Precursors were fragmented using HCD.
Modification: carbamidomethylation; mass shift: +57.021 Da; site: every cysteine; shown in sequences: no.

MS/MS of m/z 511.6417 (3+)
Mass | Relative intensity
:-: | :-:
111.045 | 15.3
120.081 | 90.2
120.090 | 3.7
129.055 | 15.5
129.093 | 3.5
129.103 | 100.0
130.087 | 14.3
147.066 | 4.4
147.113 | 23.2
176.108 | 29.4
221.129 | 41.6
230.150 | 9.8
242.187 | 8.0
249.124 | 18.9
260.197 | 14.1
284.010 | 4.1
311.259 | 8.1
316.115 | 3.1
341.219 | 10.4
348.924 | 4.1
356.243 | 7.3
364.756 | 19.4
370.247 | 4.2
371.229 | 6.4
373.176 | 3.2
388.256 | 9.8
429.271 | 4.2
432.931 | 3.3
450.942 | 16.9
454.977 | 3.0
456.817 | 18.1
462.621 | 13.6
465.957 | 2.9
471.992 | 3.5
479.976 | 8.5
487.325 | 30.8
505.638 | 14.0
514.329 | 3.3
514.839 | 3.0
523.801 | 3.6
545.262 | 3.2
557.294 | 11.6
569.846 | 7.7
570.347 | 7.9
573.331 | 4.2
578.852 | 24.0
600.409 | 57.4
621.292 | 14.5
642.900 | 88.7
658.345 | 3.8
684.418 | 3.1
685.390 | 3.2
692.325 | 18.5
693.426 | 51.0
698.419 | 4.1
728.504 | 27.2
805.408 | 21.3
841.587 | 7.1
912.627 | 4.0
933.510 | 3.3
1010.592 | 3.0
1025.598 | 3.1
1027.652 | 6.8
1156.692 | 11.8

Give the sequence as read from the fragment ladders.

The precursor ion at m/z 511.6417 carries charge 3+, so its neutral mass is 1531.903 Da.

y ladder as read from the C-terminus, with water plus a proton (19.018) as the base:
y1 147.113: +128.095 = K
y2 260.197: +113.084 = L/I
y3 388.256: +128.059 = Q
y4 487.325: +99.069 = V
y5 600.409: +113.084 = L/I
y6 728.504: +128.095 = K
y7 841.587: +113.083 = L/I
y8 912.627: +71.040 = A
y9 1027.652: +115.025 = D
y10 1156.692: +129.040 = E
Taking the last y ion from MH+ leaves 376.22 = a stretch of undetermined residues

b ladder as read from the N-terminus, with a proton (1.007) as the base:
b2 249.124: +248.117 = a gap that fits F + T (order open)
b 621.292: +372.168 = a mass that would fit W + W
b 692.325: +71.033 = A
b 805.408: +113.083 = L/I
b 933.510: +128.102 = K

b 249.124 plus y 1156.692 differs from the neutral mass plus two protons by 128.10 = K

Together the steps give {248.117}KEDALKLVQLK, with each open stretch written as its mass. L is written for L/I.

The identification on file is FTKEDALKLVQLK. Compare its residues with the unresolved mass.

FT weighs 248.116, for the gap of 248.117.
Its calculated mass is 1531.897 Da, and the precursor gives 1531.903.

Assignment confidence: 0.99
Annotated peaks: Imm-F = 120.081 | y1-H2O = 129.103 | y1-NH3 = 130.087 | y1 = 147.113 | a2 = 221.129 | int(TK) = 230.150 | y2-H2O = 242.187 | b2 = 249.124 | y2 = 260.197 | int(EDA) = 316.115 | int(LVQ) = 341.219 | y6-NH3^2 = 356.243 | y6^2 = 364.756 | y3-H2O = 370.247 | y3-NH3 = 371.229 | y3 = 388.256 | y8^2 = 456.817 | y12^3 = 462.621 | y4 = 487.325 | prec-H2O^3 = 505.638 | y9^2 = 514.329 | b9^2 = 523.801 | y10-H2O^2 = 569.846 | y10-H2O^2 M+1 = 570.347 | b10^2 = 573.331 | y10^2 = 578.852 | y5 = 600.409 | b5 = 621.292 | y11^2 = 642.900 | y12-H2O^2 = 684.418 | b12-NH3^2 = 685.390 | b6 = 692.325 | y12^2 = 693.426 | y6 = 728.504 | b7 = 805.408 | y7 = 841.587 | y8 = 912.627 | b8 = 933.510 | y9 = 1027.652 | y10 = 1156.692